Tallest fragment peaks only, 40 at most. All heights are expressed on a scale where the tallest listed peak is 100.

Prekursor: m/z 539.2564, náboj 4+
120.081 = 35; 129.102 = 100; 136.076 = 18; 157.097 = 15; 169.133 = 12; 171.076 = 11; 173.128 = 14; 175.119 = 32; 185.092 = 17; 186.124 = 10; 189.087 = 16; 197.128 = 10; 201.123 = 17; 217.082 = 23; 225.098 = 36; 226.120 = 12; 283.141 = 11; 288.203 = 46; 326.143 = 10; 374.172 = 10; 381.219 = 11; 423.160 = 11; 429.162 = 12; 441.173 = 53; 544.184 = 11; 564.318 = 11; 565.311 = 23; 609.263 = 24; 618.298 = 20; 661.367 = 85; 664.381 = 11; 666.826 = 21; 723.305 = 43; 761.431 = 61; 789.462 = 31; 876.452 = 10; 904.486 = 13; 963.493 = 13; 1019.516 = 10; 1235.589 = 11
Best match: SHTDPANVPSEDDKPFEIR - 99%
Modified residues: none | Chemical formula: C92H140N26O34 | Theoretical neutral mass: 2153.0025 Da | Error: -2.8 ppm | Bonds covered: 14 of 18
Annotation: 175.12 -> y1, 288.20 -> y2, 564.32 -> y4, 661.37 -> y5, 789.46 -> y6, 904.49 -> y7, 1019.52 -> y8, 1235.59 -> y10, 618.30 -> y10²⁺, 666.83 -> y11²⁺, 225.10 -> b2, 326.14 -> b3, 441.17 -> b4, 609.26 -> b6, 723.31 -> b7, 423.16 -> b4-H2O, 157.10 -> internal PS-CO, 169.13 -> internal VP-CO, 185.09 -> internal PS, 189.09 -> internal TD-CO, 197.13 -> internal VP, 217.08 -> internal TD, 283.14 -> internal PAN, 374.17 -> internal PFE, 429.16 -> internal PSED, 120.08 -> imm. F

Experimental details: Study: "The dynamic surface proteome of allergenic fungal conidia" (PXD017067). Conditions of this sample: organism: Alternaria alternata; material: resting conidia. Protease for the digest: trypsin. Acquired on Q Exactive.